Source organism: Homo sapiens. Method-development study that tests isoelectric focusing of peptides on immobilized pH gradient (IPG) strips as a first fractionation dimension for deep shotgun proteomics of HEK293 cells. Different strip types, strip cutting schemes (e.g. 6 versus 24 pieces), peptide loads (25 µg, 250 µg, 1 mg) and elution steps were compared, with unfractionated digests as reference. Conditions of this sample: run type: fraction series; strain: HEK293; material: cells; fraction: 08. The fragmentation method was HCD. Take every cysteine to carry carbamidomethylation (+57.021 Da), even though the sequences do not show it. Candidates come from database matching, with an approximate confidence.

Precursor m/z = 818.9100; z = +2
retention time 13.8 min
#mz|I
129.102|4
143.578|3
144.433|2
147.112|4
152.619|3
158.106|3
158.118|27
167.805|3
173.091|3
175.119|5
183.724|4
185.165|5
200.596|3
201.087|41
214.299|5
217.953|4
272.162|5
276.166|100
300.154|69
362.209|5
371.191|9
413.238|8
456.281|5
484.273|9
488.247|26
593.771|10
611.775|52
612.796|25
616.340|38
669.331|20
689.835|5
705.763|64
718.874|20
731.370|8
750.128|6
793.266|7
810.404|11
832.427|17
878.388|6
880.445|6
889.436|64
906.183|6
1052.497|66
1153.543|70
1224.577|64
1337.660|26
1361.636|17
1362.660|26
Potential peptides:
1) AEVLATYGTDKPDTR (99%)
PTMs: none | Precursor mass error: -3.0 ppm | Bonds covered: 12 of 14 | Species: Homo sapiens | Neutral mass: 1635.805 Da | Order not shown by the fragments: A1-E2, P12-D13
Peak annotations:
276.166 y2
1153.543 y10
300.154 b3
1052.497 y9
1224.577 y11
889.436 y8
201.087 b2
616.340 y5
1337.660 y12
488.247 y4
612.796 y11++
669.331 y12++
718.874 y13++
1361.636 b13
832.427 y7
810.404 precursor-NH3++
484.273 b5
413.238 b4
731.370 y6
272.162 a3
175.119 y1
456.281 a5
173.091 a2